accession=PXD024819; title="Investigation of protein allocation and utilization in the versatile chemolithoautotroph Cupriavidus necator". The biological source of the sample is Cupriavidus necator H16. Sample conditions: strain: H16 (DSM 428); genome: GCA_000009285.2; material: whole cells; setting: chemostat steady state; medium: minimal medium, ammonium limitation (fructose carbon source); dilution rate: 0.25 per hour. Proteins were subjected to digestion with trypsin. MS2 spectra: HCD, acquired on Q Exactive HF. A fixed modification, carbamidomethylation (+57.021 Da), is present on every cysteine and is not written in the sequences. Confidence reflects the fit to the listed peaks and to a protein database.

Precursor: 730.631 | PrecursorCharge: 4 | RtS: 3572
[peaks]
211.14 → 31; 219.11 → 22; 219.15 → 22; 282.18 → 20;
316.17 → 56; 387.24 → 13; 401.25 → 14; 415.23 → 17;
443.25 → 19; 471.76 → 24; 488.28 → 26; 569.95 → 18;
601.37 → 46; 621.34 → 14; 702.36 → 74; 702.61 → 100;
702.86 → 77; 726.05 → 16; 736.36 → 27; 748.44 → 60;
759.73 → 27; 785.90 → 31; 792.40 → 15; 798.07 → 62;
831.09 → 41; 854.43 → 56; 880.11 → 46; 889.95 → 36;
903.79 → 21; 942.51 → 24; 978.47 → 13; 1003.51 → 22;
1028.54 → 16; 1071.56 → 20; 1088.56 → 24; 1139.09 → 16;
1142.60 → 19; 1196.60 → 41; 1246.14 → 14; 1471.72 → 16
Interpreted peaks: y_26^4+ isotope at 702.61, y_26^4+ 2nd isotope at 702.86, y_26^4+ at 702.36, y_22^3+ at 798.07, y_6 at 748.44, y_15^2+ at 854.43, internal PAF at 316.17, y_5 at 601.37, y_24^3+ at 880.11, y_22^2+ at 1196.60, y_23^3+ at 831.09, y_16^2+ at 889.95, b_2 at 211.14, y_14^2+ at 785.90, y_21^3+ at 759.73, y_13^2+ at 736.36, y_4 at 488.28, y_8 at 942.51, y_8^2+ at 471.76, y_20^2+ at 1088.56, y_18^2+ at 1003.51, internal AF at 219.11, y_25^3+ at 903.79, y_9 at 1071.56, b_3 at 282.18, y_7^2+ at 443.25, y_10 at 1142.60, y_15^3+ at 569.95, internal PAFV at 415.23, y_13 at 1471.72, y_21^2+ at 1139.09, y_20^3+ at 726.05, b_10 at 1028.54, y_23^2+ at 1246.14, y_11^2+ at 621.34
Potential peptides:
#1 IPAFVDTGLNLAHVDDVAEGHFLALER 99%
Modified residues: none
Chemical formula: C132H203N35O40
Calculated monoisotopic mass: 2918.4927 Da
Bond coverage: 21 of 26
Protein match: Flavonol reductase/cinnamoyl-CoA reductase (H16_B2168, Q0JZ74)
Position in protein: 198-224
Protein's organism: Cupriavidus necator